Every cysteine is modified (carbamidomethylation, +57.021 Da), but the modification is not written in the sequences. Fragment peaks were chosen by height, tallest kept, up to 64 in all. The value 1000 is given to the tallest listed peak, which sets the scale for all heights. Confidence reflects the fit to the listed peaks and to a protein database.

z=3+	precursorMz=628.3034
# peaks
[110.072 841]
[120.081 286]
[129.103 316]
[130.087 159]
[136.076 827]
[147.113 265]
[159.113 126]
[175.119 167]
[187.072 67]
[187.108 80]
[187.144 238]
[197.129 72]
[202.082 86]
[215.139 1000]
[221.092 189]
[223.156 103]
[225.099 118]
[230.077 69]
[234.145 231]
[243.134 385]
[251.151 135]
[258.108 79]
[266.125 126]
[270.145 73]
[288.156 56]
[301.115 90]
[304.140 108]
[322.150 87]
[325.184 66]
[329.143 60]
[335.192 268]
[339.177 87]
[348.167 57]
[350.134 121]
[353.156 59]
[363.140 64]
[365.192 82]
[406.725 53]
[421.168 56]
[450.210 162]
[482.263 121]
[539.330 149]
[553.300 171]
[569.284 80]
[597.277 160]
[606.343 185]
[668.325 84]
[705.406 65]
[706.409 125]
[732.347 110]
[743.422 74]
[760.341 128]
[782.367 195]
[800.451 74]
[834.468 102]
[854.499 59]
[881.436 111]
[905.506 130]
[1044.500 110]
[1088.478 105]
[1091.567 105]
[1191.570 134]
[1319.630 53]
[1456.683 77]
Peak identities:
H immonium 110.072
F immonium 120.081
y1-H2O 129.103
y1-NH3 130.087
Y immonium 136.076
y1 147.113
int(DA) 187.072
int(ND-CO) 202.082
a2 215.139
int(SH) 225.099
int(ND) 230.077
y2 234.145
b2 243.134
int(HQ) 266.125
int(NDA) 301.115
int(PSH-H2O) 304.140
int(PSH) 322.150
int(VND) 329.143
y3 335.192
int(SHQ) 353.156
int(PSHQ) 450.210
y4 482.263
y5 553.300
int(PSHQF) 597.277
y6 668.325
int(PSHQFY) 760.341
y7 782.367
y8 881.436
y9 1044.500
y10 1191.570
y11 1319.630
y12 1456.683
Best hit: IEPSHQFYVNDAFTSK
Reliability: 99%
Modifications: none | Formula: C86H123N21O27 | Calculated monoisotopic mass: 1881.8897 Da | Precursor mass error: -0.7 ppm | Share of listed intensity explained: 68% | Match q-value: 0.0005 | Cleavage: one end was not made by the enzyme | Stretches of unproven order: I1-E2, P3-S4

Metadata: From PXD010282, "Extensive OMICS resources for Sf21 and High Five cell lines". Organisms in this study: Spodoptera frugiperda and Trichoplusia ni. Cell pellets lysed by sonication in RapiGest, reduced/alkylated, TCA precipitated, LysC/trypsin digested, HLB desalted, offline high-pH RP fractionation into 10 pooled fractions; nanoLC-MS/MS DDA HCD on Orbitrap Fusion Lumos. Conditions of this sample: strain: Sf21; material: cells; extract: tryptic peptides, high pH reversed-phase prefractionated; method: MaxQuant Andromeda peak list, HCD FTMS. The digesting enzyme was trypsin. Where isotope peaks gave a fragment's charge, it was converted to its singly charged m/z.